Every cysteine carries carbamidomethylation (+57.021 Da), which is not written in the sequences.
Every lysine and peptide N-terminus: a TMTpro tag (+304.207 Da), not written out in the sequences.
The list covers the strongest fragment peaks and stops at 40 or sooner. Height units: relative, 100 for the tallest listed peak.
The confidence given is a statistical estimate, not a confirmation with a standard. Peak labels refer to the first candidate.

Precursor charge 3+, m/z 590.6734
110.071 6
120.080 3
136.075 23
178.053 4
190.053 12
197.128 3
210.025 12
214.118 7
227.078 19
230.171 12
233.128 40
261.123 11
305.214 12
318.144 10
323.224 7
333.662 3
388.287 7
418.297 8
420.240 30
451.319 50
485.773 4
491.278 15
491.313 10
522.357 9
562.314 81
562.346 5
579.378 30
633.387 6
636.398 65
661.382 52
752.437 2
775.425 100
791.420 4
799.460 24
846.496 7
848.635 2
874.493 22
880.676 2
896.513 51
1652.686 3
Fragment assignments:
ion	m/z
imm(Y)	136.075
int VP	197.128
int VN	214.118
int PY-CO	233.128
int PY	261.123
tag ion	305.214
int PYG	318.144
b1	420.240
y1	451.319
b2	491.278
y2	522.357
b3	562.314
y3-NH3	562.346
y3	579.378
a4	633.387
y4	636.398
b4	661.382
b5	775.425
y5	799.460
a6	846.496
b6	874.493
y6	896.513
Proposed sequence: N[Deamidated]AAVNVPYGGAK [high]
PTMs: deamidation on N1 | Chemical formula: C67[13C]14H130N16[15N]4O23 | Error: +0.8 ppm | Intensity explained: 85% | Cleavages seen: 11 of 11 | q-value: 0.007 | Precursor neutral mass: 1768.998 Da

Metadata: Digested with trypsin. Instrument for these spectra: Orbitrap Exploris 480. Peaks come from MaxQuant's processed lists, in which most multiply charged fragments are given as 1+.